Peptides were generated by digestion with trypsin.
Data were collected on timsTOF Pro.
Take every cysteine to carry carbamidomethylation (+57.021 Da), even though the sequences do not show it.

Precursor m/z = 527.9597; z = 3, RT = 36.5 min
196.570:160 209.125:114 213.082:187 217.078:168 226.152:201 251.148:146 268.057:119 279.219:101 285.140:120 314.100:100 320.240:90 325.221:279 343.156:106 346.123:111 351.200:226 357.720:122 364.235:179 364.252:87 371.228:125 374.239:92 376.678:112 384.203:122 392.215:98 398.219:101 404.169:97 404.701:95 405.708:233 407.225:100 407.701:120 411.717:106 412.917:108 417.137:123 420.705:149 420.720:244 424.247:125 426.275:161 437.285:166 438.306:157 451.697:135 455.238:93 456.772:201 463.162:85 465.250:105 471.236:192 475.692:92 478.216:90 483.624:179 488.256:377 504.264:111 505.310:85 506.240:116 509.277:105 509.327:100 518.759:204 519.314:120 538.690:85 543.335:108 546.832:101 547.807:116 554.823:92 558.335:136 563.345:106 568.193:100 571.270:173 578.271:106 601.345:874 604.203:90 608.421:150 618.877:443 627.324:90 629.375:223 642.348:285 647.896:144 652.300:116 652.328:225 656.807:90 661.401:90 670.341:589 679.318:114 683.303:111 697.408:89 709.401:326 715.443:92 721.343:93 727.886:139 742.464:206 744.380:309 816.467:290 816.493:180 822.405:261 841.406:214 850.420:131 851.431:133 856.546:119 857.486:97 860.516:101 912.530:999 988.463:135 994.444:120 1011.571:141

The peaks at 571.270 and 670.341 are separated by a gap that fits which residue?
A residue mass of 99.068, that of valine (V), matches the observed gap of 99.071.

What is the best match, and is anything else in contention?
DETPKVPTILHFGK
Assignment confidence: very strong

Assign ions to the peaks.
351.200 (y3), 488.256 (y4), 601.345 (y5), 357.720 (y6^2+), 912.530 (y8), 456.772 (y8^2+), 618.877 (y11^2+), 412.917 (y11^3+), 346.123 (b3), 571.270 (b5), 670.341 (b6), 384.203 (b7^2+), 547.807 (b10^2+), 471.236 (y4-17), 697.408 (y6-17), 652.328 (b6-18), 850.420 (b8-18), 851.431 (b8-17), 217.078 (a2), 642.348 (a6), 325.221 (int PKV), 364.235 (int ILH), 398.219 (int LHF), 455.238 (int LHFG), 709.401 (int PTILHF)